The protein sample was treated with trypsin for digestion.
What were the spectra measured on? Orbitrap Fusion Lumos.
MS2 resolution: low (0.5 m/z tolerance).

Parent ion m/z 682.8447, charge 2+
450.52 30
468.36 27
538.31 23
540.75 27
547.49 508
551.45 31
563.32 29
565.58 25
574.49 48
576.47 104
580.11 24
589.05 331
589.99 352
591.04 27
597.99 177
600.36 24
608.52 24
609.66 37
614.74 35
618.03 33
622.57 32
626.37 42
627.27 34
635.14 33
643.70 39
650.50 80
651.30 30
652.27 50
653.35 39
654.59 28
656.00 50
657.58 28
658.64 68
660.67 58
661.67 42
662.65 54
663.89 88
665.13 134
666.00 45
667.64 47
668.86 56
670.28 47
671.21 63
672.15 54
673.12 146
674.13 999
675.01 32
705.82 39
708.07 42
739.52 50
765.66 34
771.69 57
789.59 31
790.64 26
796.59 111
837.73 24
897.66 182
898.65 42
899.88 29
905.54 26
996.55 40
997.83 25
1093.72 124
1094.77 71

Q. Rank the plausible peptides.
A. IGTPVTGYGQESR (0.99)

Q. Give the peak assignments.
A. 674.13 -> prec-H2O 2+ | 547.49 -> y10 2+ | 589.05 -> y11-H2O 2+ | 897.66 -> y8 | 597.99 -> y11 2+ | 1093.72 -> y10 | 796.59 -> y7 | 576.47 -> y5 | 1094.77 -> y10 13C | 739.52 -> y6 | 898.65 -> y8 13C | 996.55 -> y9 | 789.59 -> b8 | 551.45 -> b6-H2O | 450.52 -> b5-H2O | 468.36 -> b5 | 608.52 -> b7-H2O

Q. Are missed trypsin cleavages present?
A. None present.

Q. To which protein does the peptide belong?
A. Mitochondrial import inner membrane translocase subunit Tim21 (SELMODRAFT_111521, D8S8M6), residues 73 to 85.

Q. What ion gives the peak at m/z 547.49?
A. The identity of the m/z 547.49 peak is y10 2+: the last 10 residues (PVTGYGQESR), charge 2+.